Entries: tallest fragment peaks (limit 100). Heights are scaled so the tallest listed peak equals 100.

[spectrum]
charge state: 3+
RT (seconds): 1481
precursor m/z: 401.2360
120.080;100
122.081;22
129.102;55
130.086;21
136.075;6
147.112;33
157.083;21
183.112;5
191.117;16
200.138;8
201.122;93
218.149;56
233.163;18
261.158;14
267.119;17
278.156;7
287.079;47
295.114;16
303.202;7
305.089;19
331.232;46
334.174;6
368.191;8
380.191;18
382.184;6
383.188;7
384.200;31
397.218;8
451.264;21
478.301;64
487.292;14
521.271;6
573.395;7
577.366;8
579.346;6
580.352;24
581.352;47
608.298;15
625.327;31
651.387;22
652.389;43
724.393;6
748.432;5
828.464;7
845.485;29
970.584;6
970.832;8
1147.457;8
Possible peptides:
1. DIKPGNVFLAK - secure, 99%
Mods: none
Elemental formula: C56H92N14O15
Error: -0.4 ppm
Cleavages seen: 8 of 10
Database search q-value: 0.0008
Organism: Spironucleus salmonicida
Order not shown by the fragments: D1-I2, G5-N6
Peaks accounted for: y1 (147.11), y2 (218.15), y3 (331.23), y4 (478.30), y5 (577.37), y7 (748.43), y8 (845.49), y9++ (487.29), b6 (625.33), b7 (724.39), y1-H2O (129.10), y1-NH3 (130.09), y2-H2O (200.14), y8-NH3 (828.46), b6-NH3 (608.30), a2 (201.12), FL-CO internal (233.16), FL internal (261.16), PGNV internal (368.19), KPGN internal (397.22), immonium F (120.08)

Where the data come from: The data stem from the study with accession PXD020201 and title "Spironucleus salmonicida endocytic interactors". This one is from Spironucleus salmonicida. Native anti-HA co-immunoprecipitation from wild-type and HA-CHC transgenic S. salmonicida trophozoites without cross-linking; SDS-PAGE, Instant blue staining, in-gel trypsin digestion; label-free LC-MS/MS on Orbitrap Fusion Lumos; Scaffold spectral-count filtering. Recorded for this sample: extract: native anti-HA co-immunoprecipitation eluate. The protein sample was treated with trypsin for digestion. Recorded on Orbitrap Fusion Lumos.